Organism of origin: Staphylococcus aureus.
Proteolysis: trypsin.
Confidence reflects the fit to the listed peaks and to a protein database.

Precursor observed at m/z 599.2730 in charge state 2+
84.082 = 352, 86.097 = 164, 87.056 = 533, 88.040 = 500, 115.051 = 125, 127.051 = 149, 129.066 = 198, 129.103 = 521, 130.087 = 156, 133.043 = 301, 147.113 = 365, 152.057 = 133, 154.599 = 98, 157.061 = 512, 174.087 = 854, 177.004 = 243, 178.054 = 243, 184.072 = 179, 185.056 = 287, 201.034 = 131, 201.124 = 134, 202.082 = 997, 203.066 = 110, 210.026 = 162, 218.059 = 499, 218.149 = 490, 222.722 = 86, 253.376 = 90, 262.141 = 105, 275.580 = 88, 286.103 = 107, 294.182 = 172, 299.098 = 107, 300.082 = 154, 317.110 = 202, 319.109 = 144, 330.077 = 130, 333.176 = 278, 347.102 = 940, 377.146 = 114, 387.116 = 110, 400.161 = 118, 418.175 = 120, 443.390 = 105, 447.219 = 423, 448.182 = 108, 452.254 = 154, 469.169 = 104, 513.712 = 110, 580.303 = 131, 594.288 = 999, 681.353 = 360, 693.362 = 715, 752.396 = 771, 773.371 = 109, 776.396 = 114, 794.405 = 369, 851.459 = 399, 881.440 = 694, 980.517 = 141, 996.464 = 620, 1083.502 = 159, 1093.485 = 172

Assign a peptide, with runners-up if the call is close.
NSDSTVFNDAK (99%)

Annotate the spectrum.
{"84.082": "Imm-K-NH3", "87.056": "a1", "88.040": "Imm-D", "129.103": "y1-H2O", "130.087": "y1-NH3", "147.113": "y1", "174.087": "a2", "184.072": "b2-H2O", "185.056": "b2-NH3", "201.124": "y2-NH3", "202.082": "b2", "203.066": "int. SD", "218.149": "y2", "299.098": "b3-H2O", "300.082": "b3-NH3", "317.110": "b3", "333.176": "y3", "377.146": "int. FND", "387.116": "b4-NH3", "447.219": "y4", "448.182": "int. FNDA", "594.288": "y5", "693.362": "y6", "776.396": "y7-H2O", "794.405": "y7", "881.440": "y8", "996.464": "y9", "1083.502": "y10"}
Probable co-eluting peptide: C(cam)GEVATQSAFK (2+, m/z 599.28): b2 218.059, y2 294.182, b3 347.102, y4 452.254, y6 681.353, y7 752.396, y8 851.459